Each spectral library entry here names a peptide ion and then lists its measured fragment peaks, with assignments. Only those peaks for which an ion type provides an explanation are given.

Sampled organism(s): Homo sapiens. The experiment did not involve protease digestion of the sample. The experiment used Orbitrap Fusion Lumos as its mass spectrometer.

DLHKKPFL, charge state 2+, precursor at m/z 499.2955
110.07 2 (H immonium)
201.12 5 (a2)
245.13 1 (int PF)
266.16 2 (int HK)
279.17 1 (y2)
348.17 1 (b3-H2O)
366.18 5 (b3)
376.22 5 (y3)
494.27 2 (b4)
501.32 1 (int KKPF)
504.32 4 (y4)
622.37 3 (b5)
632.41 8 (y5)
769.47 41 (y6)
838.49 3 (a7)
848.47 1 (b7-H2O)
866.49 13 (b7)
882.55 11 (y7)
997.58 100 (p)
Chance of being right: 99%

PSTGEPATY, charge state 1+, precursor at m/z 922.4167
141.10 12 (int PA-CO)
145.10 4 (int AT-CO)
157.10 8 (a2)
159.08 10 (int TG)
169.10 41 (int PA)
173.09 9 (int AT)
182.08 8 (y1)
185.09 17 (b2)
187.07 11 (int GE)
189.09 4 (int ST)
227.10 8 (int EP)
252.13 13 (int PAT-H2O)
265.12 18 (y2-H2O)
270.11 12 (int TGE-H2O)
270.14 54 (int PAT)
283.13 74 (y2)
286.14 13 (b3)
288.12 31 (int TGE)
325.15 12 (b4-H2O)
336.15 14 (y3-H2O)
343.16 17 (b4)
354.16 10 (y3)
375.15 13 (int STGE)
385.17 5 (int TGEP)
433.21 52 (y4-H2O)
444.21 50 (a5)
451.22 100 (y4)
454.19 22 (b5-H2O)
472.20 90 (b5)
541.26 6 (a6)
569.25 13 (b6)
612.30 13 (a7)
622.28 6 (b7-H2O)
640.29 14 (b7)
723.33 8 (b8-H2O)
741.34 9 (b8)
904.40 3 (p-H2O)
Chance of being right: 99%

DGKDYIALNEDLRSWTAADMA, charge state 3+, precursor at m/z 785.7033
104.05 7 (M immonium)
136.08 3 (Y immonium)
173.09 1 (int TA)
219.08 4 (int DM-CO)
221.10 7 (y2)
247.07 4 (int DM)
258.11 2 (int AAD)
318.11 2 (y3-H2O)
359.16 2 (int TAAD)
416.18 2 (b4)
551.25 1 (a5)
579.24 4 (b5)
692.32 6 (b6)
763.36 7 (b7)
876.45 4 (b8)
1001.98 2 (b18-NH3++)
1010.49 3 (b18++)
1234.55 2 (b11)
1503.75 5 (b13)
1748.85 7 (a15)
1776.85 5 (b15)
1859.89 12 (b16-H2O)
1930.91 4 (b17-H2O)
1948.93 10 (b17)
2116.99 5 (b19-H2O)
2135.00 100 (b19)
Chance of being right: 99%

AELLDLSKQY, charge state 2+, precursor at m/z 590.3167
136.08 100 (Y immonium)
173.09 36 (a2)
182.08 60 (y1)
199.18 17 (int LL-CO)
201.09 85 (b2)
216.13 19 (int SK)
227.18 9 (int LL)
292.13 13 (y2-H2O)
293.11 13 (y2-NH3)
310.14 13 (y2)
314.17 64 (b3)
316.15 4 (int DLS)
329.22 4 (int LSK)
342.20 15 (int LLD)
344.19 4 (int SKQ)
399.26 5 (a4)
427.25 7 (b4)
429.23 6 (int LDLS)
438.23 20 (y3)
444.24 6 (int DLSK)
525.27 28 (y4)
542.28 10 (b5)
621.32 4 (y5-NH3)
638.35 26 (y5)
724.39 4 (b7-H2O)
736.35 11 (y6-NH3)
753.38 95 (y6)
849.43 15 (y7-NH3)
866.46 65 (y7)
962.52 16 (y8-NH3)
979.54 50 (y8)
998.55 25 (b9)
Chance of being right: 99%